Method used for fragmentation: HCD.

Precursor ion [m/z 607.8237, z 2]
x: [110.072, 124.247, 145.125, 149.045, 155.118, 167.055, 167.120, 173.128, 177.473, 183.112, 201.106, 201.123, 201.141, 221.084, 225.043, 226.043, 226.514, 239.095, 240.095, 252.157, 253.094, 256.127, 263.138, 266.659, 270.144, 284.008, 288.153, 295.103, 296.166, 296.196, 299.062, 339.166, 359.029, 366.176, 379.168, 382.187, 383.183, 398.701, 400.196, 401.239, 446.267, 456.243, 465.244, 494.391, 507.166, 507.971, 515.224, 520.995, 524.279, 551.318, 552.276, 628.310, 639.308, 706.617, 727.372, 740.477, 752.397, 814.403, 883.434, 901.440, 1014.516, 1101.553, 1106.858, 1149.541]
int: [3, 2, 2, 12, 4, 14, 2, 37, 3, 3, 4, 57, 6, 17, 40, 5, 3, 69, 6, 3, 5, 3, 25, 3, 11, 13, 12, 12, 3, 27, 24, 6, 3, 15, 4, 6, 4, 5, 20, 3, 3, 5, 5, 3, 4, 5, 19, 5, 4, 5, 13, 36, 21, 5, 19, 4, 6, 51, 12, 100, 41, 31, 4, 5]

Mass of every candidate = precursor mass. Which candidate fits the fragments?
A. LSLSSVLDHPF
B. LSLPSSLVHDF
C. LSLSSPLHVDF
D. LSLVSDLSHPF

The answer is A.

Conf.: 99%
What each peak is: 110.07: Imm-H, 173.13: a2, 183.11: b2-H2O, 201.12: b2, 253.09: int DH, 263.14: y2, 270.14: int SLS-H2O, 288.15: int SLS, 296.20: b3-H2O, 366.18: int LDH, 382.19: y3-H2O, 398.70: y7-H2O^2, 400.20: y3, 401.24: b4, 465.24: int VLDH, 515.22: y4, 628.31: y5, 727.37: y6, 814.40: y7, 883.43: y8-H2O, 901.44: y8, 1014.52: y9, 1101.55: y10